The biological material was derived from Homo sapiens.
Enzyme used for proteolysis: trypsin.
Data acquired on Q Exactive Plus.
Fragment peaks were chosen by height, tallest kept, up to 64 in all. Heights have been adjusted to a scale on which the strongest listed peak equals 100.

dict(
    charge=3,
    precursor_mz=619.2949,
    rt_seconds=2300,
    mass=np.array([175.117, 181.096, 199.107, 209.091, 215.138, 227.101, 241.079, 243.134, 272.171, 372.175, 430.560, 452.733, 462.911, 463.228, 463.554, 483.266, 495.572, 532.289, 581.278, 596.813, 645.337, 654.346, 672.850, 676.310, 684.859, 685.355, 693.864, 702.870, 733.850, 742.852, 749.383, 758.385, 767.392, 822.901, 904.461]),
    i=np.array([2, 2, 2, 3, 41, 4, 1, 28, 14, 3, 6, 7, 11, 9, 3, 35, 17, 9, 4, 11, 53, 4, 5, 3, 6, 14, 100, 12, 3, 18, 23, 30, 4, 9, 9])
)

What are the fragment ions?
| m/z | ion |
|---|---|
| 175.117 | y1 |
| 199.107 | internal EP-CO |
| 209.091 | internal EP-H2O |
| 215.138 | a2 |
| 227.101 | internal EP |
| 243.134 | b2 |
| 272.171 | y2 |
| 372.175 | b3 |
| 483.266 | y4 |
| 495.572 | y12+++ |
| 532.289 | y9-H3PO4++ |
| 581.278 | y9++ |
| 596.813 | y10-H3PO4++ |
| 645.337 | y11-H3PO4++ |
| 693.864 | y12-H3PO4++ |
| 733.850 | y12-H2O++ |
| 742.852 | y12++ |
| 758.385 | y13-H3PO4++ |
| 822.901 | y14-H3PO4++ |

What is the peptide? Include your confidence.
LEEPPELNRQS(ph)PNPR 99%